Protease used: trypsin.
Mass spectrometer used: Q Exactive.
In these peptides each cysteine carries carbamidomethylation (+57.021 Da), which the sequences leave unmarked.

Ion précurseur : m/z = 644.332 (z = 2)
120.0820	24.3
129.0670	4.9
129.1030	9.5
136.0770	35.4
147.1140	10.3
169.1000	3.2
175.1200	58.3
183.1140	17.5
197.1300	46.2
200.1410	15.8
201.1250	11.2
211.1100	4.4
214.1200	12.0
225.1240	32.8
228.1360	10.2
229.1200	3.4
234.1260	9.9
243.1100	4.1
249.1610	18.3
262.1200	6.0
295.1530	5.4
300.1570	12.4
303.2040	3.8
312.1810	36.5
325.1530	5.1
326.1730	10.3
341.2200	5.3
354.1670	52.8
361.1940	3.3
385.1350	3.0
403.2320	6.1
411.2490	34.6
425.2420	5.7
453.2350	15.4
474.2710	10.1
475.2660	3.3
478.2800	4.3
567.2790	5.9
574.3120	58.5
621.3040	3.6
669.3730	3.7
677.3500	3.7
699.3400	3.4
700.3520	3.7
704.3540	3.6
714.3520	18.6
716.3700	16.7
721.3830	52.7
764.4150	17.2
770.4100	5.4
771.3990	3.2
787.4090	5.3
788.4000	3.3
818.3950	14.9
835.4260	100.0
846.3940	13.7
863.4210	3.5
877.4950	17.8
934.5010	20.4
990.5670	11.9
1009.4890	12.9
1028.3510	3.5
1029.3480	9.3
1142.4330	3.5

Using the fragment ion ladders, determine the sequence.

The neutral mass of the precursor (m/z 644.332, 2+) is 1286.649 Da.

We read the y series from the C-terminus, starting from water plus a proton (19.018):
y1 175.1200: +156.1022 = R
y2 312.1810: +137.0610 = H
y3 411.2490: +99.0680 = V
y4 574.3120: +163.0630 = Y
y5 721.3830: +147.0710 = F
y6 835.4260: +114.0430 = N
y7 934.5010: +99.0750 = V
From the end of the y ladder to the whole peptide (MH+): 353.16 = unidentified residues

b ladder from the N-terminus, baseline proton = 1.007:
b 225.1240: +224.1167 = unidentified residues
b 354.1670: +129.0430 = E
b 453.2350: +99.0680 = V
b 567.2790: +114.0440 = N
b 714.3520: +147.0730 = F

That gives [224.1167]EVNFYVHR; these steps do not settle the rest.

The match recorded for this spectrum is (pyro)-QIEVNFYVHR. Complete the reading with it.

Gap 224.1167 -> (pyro)-QI (224.116)
The peptide's calculated mass is 1286.641 Da.

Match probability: 99%
Assignments: 835.4260 (y6), 574.3120 (y4), 175.1200 (y1), 354.1670 (b3), 721.3830 (y5), 197.1300 (a2), 312.1810 (y2), 136.0770 (immonium Y), 411.2490 (y3), 225.1240 (b2), 120.0820 (immonium F), 934.5010 (y7), 714.3520 (b6), 453.2350 (b4), 818.3950 (y6-NH3), 214.1200 (int VN), 201.1250 (int EV-CO), 326.1730 (a3), 234.1260 (int NF-CO), 262.1200 (int NF), 567.2790 (b5), 425.2420 (a4), 295.1530 (y2-NH3), 211.1100 (int EV-H2O), 704.3540 (y5-NH3), 229.1200 (int EV), 361.1940 (y5 2+)